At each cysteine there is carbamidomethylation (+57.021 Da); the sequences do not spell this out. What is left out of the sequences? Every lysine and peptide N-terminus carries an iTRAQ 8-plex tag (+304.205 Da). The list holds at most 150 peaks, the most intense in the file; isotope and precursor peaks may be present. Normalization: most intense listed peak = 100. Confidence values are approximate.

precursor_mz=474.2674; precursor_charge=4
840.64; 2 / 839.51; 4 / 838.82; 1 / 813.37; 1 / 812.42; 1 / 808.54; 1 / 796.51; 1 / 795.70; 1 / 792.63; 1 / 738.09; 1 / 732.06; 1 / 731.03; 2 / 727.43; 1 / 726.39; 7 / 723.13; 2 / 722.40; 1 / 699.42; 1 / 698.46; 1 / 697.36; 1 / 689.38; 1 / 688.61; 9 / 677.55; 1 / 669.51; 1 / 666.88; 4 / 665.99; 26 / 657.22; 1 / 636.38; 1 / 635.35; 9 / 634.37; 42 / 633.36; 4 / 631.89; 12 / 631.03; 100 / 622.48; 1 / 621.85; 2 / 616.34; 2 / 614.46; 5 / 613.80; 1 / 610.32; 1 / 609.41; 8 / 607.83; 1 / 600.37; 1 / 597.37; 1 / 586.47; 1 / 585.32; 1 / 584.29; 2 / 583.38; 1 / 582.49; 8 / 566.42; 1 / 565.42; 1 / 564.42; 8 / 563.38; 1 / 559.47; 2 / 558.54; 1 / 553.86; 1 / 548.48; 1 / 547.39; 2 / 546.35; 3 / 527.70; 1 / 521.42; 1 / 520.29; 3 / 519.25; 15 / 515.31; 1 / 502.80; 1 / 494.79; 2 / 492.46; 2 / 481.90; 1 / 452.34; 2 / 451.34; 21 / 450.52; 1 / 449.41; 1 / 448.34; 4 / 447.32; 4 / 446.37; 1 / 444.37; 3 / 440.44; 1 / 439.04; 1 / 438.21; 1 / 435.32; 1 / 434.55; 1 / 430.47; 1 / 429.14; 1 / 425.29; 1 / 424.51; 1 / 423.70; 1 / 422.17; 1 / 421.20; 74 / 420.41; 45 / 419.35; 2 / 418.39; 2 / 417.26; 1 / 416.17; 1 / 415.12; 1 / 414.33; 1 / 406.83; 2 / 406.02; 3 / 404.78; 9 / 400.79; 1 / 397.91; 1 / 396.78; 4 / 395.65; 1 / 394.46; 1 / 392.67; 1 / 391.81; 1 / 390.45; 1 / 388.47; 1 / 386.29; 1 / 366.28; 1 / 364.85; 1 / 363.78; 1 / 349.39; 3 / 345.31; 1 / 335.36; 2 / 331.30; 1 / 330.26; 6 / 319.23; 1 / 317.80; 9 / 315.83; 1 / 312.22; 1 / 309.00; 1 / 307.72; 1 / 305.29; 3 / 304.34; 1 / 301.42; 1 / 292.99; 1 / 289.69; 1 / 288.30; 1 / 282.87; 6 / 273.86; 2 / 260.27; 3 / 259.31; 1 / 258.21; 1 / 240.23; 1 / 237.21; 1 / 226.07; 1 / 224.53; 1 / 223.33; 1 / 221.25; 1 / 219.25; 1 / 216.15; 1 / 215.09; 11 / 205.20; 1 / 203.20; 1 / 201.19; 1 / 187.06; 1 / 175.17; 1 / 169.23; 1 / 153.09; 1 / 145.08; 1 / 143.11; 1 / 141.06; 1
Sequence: DVDPGEHYIIK (high)
Protein match: Arginase-1 (Arg1, P07824) | Measured neutral mass: 1893.040 Da | Residues whose order the peaks leave open: G5-Y8
Explained peaks:
m/z 282.87: y2^2
m/z 317.80: b3^2
m/z 420.41: b1
m/z 421.20: y8^3
m/z 451.34: y1
m/z 452.34: y1 M+1
m/z 519.25: b2
m/z 520.29: b2 M+1
m/z 564.42: y2
m/z 565.42: y2 M+1
m/z 582.49: y7^2
m/z 609.41: b8^2
m/z 631.03: y8^2
m/z 634.37: b3
m/z 635.35: b3 M+1
m/z 665.99: b9^2
m/z 688.61: y9^2

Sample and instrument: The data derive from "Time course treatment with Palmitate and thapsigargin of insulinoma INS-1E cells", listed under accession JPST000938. Derived from Rattus rattus. Recorded for this sample: material: INS-1E insulinoma cells; strain: INS-1E. The digesting enzyme was trypsin. How were the spectra acquired? On LTQ Orbitrap Velos, using CID. MS2 resolution: low (0.5 m/z tolerance).